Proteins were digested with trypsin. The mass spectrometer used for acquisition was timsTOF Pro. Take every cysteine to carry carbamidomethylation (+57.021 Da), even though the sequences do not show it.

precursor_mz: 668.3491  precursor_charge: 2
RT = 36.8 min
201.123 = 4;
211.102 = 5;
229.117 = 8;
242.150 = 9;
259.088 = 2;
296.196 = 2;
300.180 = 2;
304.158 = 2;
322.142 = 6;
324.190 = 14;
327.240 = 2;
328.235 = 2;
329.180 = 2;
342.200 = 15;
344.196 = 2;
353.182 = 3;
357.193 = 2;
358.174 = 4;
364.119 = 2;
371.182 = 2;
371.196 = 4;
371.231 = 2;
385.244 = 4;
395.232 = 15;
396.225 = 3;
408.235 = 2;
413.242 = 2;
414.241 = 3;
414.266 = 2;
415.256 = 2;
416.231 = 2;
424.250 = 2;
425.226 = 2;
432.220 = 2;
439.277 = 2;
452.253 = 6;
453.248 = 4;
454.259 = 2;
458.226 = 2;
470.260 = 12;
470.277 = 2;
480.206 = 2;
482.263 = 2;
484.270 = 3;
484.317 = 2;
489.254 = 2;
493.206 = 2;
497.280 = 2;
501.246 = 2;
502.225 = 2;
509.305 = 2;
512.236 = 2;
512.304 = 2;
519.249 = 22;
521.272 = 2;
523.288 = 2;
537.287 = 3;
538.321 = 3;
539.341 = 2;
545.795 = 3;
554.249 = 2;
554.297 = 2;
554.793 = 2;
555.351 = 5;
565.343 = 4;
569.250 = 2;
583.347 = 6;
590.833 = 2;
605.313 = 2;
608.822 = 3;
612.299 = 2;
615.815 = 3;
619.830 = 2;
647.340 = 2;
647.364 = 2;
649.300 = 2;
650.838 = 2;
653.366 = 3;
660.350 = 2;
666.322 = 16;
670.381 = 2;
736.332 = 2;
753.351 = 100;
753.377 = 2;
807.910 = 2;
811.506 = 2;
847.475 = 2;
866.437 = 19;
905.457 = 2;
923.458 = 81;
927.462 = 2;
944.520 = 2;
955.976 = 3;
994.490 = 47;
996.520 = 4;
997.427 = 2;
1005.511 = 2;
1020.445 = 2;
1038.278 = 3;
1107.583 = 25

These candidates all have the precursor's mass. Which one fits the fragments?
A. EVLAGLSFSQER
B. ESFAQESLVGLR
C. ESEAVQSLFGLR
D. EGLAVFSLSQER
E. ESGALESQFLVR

Answer: A, EVLAGLSFSQER. Matches among the b and y ions: 16 for A, 0 for B, 0 for C, 6 for D and 1 for E.

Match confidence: 99%
Interpreted peaks: y2 at 304.158 | y3 at 432.220 | y4 at 519.249 | y5 at 666.322 | y6 at 753.351 | y7 at 866.437 | y8 at 923.458 | y9 at 994.490 | y10 at 1107.583 | y10++ at 554.297 | b2 at 229.117 | b3 at 342.200 | b4 at 413.242 | b5 at 470.260 | b6 at 583.347 | b7 at 670.381 | y4-H2O at 501.246 | y4-NH3 at 502.225 | y5-NH3 at 649.300 | y6-NH3 at 736.332 | y8-H2O at 905.457 | b3-H2O at 324.190 | b4-H2O at 395.232 | b5-H2O at 452.253 | b6-H2O at 565.343 | a2 at 201.123 | a4 at 385.244 | a6 at 555.351 | internal-LAG at 242.150 | internal-SFS at 322.142 | internal-AGLS at 329.180